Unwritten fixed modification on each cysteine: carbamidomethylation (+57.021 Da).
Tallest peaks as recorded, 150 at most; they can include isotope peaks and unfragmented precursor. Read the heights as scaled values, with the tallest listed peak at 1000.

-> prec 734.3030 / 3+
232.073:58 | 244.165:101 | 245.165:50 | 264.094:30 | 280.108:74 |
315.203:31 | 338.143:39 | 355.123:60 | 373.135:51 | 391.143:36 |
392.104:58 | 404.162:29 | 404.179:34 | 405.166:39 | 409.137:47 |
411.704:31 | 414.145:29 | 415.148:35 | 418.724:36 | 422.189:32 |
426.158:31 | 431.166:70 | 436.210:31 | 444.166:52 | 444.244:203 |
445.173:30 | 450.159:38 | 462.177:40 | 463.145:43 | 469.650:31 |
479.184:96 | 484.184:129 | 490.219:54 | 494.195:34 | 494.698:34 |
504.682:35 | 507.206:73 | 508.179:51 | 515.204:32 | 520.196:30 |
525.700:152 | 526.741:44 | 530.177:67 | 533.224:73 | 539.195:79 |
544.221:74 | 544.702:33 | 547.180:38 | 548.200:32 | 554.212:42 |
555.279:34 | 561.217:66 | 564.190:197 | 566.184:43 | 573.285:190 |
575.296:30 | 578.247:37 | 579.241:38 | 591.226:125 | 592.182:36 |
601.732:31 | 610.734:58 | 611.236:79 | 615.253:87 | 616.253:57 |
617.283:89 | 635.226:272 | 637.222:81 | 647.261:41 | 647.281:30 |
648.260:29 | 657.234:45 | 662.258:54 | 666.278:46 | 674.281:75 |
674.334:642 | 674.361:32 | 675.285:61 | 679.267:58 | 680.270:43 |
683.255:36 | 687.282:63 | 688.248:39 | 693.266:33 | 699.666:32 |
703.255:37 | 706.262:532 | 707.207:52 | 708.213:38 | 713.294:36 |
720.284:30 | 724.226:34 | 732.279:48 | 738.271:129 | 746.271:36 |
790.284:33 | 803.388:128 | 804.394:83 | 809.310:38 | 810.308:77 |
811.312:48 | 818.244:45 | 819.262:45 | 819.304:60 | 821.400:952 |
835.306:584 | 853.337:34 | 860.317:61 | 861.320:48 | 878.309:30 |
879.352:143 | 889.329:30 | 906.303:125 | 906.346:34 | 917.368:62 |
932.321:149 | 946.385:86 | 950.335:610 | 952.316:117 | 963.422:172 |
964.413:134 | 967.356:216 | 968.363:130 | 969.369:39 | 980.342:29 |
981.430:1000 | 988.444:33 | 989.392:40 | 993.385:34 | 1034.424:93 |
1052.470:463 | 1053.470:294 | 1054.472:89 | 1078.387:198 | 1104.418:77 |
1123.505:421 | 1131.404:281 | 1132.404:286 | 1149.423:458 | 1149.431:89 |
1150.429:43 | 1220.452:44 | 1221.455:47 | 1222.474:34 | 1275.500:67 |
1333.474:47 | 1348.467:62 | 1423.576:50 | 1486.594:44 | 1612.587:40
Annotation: y8 = 981.430, y7 = 821.400, y6 = 674.334, b8 = 950.335, b7 = 835.306, b6 = 706.262, y9 = 1052.470, y10 = 1123.505, y9 13C = 1053.470, b10-NH3 = 1132.404, b10-H2O = 1131.404, b5 = 635.226, y4 = 444.244, b9 = 1078.387, b4 = 564.190, y5 = 573.285, y8-H2O = 963.422, b8-H2O = 932.321, y8-NH3 = 964.413, y7-H2O = 803.388, y2 = 244.165, y18-H2O++ = 1034.424, y11-H2O++ = 617.283, b10 = 1149.431, y9 13C2 = 1054.472, y7-H2O 13C = 804.394, b11++ 13C = 611.236, int(FTEE) = 507.206, int(QAAC) = 431.166, int(EDQ-H2O) = 355.123, b11++ = 610.734, int(CA) = 232.073, int(CCA) = 392.104, int(EDQ) = 373.135, b11 13C = 1221.455, y9++ = 526.741, b11 = 1220.452, b10 13C = 1150.429, int(CCAA) = 463.145, b6-H2O = 688.248, y5-H2O = 555.279, y3 = 315.203, b11-H2O++ = 601.732, int(KCCA) = 520.196, b3 = 404.162
Match: DKCCAAEDQAACFTEEAPK - secure
Monoisotopic mass: 2199.8871 Da
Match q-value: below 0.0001
Precursor neutral mass: 2199.887 Da
Residues whose order the peaks leave open: D1-C3, P18-K19

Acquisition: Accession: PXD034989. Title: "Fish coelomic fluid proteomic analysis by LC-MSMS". The study characterises the proteome of rainbow trout coelomic fluid and looks for proteins that explain why salmonid eggs stay viable after ovulation. Coelomic fluid from three salmonid species was compared with ovarian fluid from non-salmonid fishes. Rainbow trout coelomic fluid was also fractionated by gel filtration and anion exchange, and the fractions that preserved egg viability were analysed. Protease used: trypsin. The mass spectrometer was timsTOF Pro.